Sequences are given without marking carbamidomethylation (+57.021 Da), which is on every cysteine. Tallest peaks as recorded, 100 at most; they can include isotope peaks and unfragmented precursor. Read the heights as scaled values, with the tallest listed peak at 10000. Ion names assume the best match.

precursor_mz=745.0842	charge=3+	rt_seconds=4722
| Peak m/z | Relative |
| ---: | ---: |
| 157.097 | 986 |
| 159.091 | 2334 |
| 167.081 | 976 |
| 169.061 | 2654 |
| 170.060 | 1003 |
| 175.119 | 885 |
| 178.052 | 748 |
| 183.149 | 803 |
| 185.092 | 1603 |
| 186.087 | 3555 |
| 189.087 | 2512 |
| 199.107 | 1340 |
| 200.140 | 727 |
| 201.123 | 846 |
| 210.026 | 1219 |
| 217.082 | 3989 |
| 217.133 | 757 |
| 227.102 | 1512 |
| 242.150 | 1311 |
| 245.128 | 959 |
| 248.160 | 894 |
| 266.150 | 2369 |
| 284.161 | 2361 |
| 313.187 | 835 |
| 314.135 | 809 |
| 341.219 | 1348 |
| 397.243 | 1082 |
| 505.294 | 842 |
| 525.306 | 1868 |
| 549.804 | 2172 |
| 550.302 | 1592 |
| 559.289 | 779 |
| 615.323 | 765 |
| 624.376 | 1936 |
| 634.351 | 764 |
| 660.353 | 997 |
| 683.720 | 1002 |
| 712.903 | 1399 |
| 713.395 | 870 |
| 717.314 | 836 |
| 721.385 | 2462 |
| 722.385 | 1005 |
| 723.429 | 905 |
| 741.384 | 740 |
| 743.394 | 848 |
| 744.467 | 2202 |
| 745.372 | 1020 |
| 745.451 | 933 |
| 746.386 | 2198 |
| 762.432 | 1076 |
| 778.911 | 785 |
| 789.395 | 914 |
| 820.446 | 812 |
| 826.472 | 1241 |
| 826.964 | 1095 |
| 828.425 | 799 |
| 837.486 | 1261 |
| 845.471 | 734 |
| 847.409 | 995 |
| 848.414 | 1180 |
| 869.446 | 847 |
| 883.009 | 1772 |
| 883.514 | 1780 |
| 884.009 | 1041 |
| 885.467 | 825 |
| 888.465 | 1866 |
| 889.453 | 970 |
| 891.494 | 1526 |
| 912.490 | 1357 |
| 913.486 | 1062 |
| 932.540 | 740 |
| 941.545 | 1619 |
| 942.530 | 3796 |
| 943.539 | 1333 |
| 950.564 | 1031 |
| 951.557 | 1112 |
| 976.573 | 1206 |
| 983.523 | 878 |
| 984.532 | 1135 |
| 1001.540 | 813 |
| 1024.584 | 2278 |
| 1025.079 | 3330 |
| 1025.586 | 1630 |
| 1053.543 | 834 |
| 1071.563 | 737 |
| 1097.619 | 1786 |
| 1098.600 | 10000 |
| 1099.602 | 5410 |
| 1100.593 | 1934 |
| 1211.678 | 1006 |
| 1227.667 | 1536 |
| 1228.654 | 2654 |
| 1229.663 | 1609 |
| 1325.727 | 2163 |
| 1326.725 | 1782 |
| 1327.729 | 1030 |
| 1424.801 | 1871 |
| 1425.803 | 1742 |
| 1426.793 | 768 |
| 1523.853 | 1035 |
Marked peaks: no assignments
Potential peptides: none found

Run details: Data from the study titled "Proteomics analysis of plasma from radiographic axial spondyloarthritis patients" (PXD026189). organism=Homo sapiens. Recorded for this sample: material: depleted plasma; treatment: adalimumab; clinical group: axial spondyloarthritis, non-responder. Protein cleavage by trypsin. Instrument of acquisition: Q Exactive HF.